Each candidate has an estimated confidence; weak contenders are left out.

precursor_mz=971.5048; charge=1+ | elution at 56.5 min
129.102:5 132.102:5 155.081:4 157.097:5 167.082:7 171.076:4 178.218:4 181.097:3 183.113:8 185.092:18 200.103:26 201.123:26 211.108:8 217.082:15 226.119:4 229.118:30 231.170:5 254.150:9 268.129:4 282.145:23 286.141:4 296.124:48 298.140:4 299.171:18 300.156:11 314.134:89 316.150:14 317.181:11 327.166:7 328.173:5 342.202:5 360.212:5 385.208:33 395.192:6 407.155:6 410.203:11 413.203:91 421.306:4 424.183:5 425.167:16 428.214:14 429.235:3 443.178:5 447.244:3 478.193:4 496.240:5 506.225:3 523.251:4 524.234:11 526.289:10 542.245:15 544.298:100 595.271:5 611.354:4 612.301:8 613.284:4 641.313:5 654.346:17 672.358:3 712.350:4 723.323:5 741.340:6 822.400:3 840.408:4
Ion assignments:
132.102	y_1
231.170	y_2
360.212	y_3
447.244	y_4
544.298	y_5
672.358	y_6
229.118	b_2
300.156	b_3
428.214	b_4
612.301	b_6
741.340	b_7
840.408	b_8
342.202	y_3-H2O
429.235	y_4-H2O
526.289	y_5-H2O
654.346	y_6-H2O
410.203	b_4-H2O
595.271	b_6-NH3
723.323	b_7-H2O
822.400	b_8-H2O
201.123	a_2
296.124	internal-PSE-H2O
298.140	internal-SEV-H2O
299.171	internal-VAQ
314.134	internal-PSE
316.150	internal-SEV
413.203	internal-PSEV
Peptide matches:
1. EVAQPSEVL, probability 0.99
Formula: C42H70N10O16
Monoisotopic mass: 970.4971 Da
Share of listed intensity explained: 64%
Backbone bonds with an ion: 7 of 8
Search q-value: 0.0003
Organism: Homo sapiens

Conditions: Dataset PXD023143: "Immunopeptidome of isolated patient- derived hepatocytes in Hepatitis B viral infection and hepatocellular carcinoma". Sample origin: Homo sapiens. Experimental condition: extract: HLA-I bound peptides (immunoprecipitation). No digest: the peptides were measured without adding a protease. Instrument: Orbitrap Fusion Lumos; fragmentation: HCD.